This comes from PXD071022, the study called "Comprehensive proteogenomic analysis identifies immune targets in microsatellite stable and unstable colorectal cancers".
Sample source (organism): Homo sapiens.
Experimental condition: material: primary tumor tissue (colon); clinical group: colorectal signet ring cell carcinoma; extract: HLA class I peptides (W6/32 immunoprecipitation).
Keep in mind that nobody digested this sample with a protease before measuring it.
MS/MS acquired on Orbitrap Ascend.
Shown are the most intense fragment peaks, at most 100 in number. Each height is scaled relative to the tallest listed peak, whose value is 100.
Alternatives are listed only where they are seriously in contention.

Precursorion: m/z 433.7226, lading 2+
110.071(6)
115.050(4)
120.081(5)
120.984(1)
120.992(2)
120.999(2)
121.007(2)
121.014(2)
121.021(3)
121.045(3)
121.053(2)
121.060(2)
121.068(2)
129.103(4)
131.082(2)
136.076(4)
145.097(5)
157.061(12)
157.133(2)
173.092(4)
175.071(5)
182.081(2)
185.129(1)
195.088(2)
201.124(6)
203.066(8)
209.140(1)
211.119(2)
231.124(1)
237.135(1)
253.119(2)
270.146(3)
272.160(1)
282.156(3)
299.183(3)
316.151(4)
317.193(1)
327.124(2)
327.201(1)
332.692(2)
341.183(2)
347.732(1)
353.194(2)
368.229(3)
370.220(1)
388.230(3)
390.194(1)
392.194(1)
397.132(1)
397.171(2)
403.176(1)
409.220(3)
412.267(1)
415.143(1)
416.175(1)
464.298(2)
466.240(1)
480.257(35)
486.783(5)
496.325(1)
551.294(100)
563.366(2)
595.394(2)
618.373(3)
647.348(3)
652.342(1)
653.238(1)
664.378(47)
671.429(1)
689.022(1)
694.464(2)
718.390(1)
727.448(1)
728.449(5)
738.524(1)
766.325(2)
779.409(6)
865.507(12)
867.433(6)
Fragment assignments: {"y1 +Y": 182.081, "y2 +A": 253.119, "y3 +R": 409.220, "y4 +A": 480.257, "y5 +A": 551.294, "y6 +I": 664.378, "y6²⁺": 332.692, "y7 +D": 779.409, "b2 +SD": 203.066, "b3 +I": 316.151, "y3-NH3": 392.194, "y6-NH3": 647.348, "a2": 175.071, "int(IA-CO)": 157.133, "int(IA)": 185.129, "int(AAR)": 299.183, "int(AARA)": 370.220, "int(IAAR)": 412.267, "imm(Y)": 136.076}
Best hit: SDIAARAY
Assignment confidence: near certain, 99%
PTMs: none
Chemical formula: C37H59N11O13
Error: +1.5 ppm
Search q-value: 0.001
Protein's organism: Homo sapiens
Order not fixed by the main ion series: none
Likely co-fragmented peptide: TAVVKHVL [z=2] - b2 173.092, b3 272.160, y3 368.229, y4 496.325, y5 595.394, y6 694.464